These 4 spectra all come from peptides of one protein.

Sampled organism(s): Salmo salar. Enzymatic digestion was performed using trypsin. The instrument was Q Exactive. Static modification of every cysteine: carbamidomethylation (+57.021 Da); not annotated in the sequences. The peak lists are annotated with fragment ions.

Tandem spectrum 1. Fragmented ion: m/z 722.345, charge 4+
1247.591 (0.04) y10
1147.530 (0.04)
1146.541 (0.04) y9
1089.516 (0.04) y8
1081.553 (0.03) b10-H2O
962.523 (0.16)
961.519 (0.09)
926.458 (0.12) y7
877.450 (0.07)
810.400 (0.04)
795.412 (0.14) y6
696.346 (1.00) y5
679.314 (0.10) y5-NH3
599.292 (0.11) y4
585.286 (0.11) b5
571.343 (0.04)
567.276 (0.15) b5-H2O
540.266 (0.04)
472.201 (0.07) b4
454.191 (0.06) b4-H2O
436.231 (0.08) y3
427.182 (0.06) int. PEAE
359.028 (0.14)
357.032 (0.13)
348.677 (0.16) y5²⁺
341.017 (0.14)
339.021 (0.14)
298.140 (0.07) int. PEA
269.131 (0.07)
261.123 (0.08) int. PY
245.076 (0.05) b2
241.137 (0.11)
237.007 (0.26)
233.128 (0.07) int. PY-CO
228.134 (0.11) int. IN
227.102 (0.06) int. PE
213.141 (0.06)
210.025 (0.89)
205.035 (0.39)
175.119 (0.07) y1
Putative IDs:
#1 EDINLIVSNTPEAENTGYMVPYFNR (0.99)

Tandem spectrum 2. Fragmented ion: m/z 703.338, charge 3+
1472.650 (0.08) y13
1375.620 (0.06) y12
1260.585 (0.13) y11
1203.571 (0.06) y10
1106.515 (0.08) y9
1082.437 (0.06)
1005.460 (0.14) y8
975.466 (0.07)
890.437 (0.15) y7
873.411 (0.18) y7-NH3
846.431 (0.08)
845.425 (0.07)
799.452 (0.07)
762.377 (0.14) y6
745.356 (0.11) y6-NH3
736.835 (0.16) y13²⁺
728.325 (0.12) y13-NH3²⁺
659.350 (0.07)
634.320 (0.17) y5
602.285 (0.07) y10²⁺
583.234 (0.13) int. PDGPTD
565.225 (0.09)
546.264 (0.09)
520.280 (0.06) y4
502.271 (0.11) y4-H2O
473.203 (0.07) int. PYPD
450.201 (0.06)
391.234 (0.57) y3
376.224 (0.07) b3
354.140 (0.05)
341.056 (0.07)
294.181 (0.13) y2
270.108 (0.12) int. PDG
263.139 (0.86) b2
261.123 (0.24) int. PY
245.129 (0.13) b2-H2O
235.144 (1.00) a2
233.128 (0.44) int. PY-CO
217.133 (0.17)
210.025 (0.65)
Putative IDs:
#1 YVIPYPDGPTDQQNEPFK (0.99)

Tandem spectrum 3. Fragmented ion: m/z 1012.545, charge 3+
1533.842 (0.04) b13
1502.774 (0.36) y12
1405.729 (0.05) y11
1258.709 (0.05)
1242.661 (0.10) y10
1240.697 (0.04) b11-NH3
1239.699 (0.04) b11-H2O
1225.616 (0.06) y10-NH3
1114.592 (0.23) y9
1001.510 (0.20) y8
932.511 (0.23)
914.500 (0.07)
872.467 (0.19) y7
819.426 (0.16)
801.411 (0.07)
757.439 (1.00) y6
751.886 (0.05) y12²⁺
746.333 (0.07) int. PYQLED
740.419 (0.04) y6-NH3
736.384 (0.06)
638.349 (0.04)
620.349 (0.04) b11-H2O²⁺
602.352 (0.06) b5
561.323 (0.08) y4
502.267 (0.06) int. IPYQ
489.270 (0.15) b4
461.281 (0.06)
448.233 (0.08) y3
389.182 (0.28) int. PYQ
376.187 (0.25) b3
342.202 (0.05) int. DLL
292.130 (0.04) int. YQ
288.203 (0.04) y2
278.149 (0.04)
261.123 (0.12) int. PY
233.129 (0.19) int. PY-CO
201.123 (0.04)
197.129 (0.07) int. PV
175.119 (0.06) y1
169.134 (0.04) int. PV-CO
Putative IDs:
#1 IFDLLPVKETTYIPYQLEDPVLCLR (0.99)

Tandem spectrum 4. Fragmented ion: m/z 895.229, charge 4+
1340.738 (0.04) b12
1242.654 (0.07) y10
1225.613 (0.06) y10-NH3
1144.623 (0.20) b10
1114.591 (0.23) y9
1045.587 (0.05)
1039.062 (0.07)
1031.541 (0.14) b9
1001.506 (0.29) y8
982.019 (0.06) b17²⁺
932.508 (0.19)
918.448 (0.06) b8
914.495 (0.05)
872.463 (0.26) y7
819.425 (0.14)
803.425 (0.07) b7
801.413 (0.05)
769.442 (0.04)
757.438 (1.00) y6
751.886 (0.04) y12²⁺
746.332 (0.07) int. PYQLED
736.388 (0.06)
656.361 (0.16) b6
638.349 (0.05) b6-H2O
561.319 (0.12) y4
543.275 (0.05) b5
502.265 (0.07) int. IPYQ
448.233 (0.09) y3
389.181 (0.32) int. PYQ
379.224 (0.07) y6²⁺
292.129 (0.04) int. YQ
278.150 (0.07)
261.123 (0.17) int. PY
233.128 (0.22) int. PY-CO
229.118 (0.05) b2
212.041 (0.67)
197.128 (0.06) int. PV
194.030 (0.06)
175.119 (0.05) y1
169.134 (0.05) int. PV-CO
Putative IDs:
#1 LDADKIFDLLPVKETTYIPYQLEDPVLCLR (0.99)

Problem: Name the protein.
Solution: Alpha-2-macroglobulin isoform X1 (LOC106612536, A0ABM3FAW8).

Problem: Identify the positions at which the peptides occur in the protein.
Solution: EDINLIVSNTPEAENTGYMVPYFNR (429-453), LDADKIFDLLPVKETTYIPYQLEDPVLCLR (629-658), IFDLLPVKETTYIPYQLEDPVLCLR (634-658), YVIPYPDGPTDQQNEPFK (664-681).

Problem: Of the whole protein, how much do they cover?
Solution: The sequence coverage is 73 of 1464 residues, equal to 5%.